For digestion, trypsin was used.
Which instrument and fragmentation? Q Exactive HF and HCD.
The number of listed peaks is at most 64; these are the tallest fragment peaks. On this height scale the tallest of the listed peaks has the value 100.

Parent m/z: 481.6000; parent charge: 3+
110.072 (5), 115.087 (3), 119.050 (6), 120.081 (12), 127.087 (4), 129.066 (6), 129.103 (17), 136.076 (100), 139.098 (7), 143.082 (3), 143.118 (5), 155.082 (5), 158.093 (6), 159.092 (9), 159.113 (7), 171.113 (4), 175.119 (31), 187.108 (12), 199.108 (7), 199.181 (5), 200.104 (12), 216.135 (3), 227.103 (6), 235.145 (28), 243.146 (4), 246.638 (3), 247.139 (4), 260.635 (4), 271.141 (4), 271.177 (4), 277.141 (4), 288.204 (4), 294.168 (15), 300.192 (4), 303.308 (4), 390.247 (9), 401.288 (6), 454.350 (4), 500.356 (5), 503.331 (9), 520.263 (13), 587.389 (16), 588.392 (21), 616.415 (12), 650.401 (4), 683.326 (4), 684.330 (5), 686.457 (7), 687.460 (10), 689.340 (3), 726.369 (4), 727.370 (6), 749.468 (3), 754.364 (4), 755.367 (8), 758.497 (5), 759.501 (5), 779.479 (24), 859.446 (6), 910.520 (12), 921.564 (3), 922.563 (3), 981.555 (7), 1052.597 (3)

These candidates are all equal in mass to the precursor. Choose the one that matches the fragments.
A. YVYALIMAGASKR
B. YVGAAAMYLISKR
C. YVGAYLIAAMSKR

B, that is, YVGAAAMYLISKR.

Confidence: 0.99
What each peak is: int(AA-CO) 115.087 | int(GA) 129.066 | Y immonium 136.076 | int(AA) 143.082 | y1-NH3 158.093 | y1 175.119 | int(GAA) 200.104 | int(SK) 216.135 | a2 235.145 | int(GAAA) 271.141 | y3 390.247 | y4 503.331 | y5 616.415 | y6 779.479 | y7 910.520 | y8 981.555 | y9 1052.597
Probable co-eluting peptide: RHPEYAVSVLLR, 3+, precursor 480.61. Ions: y2 288.204 | b2 294.168 | y3 401.288 | y4 500.356 | b4 520.263 | y5 587.389 | b5 683.326 | y6 686.457 | b6 754.364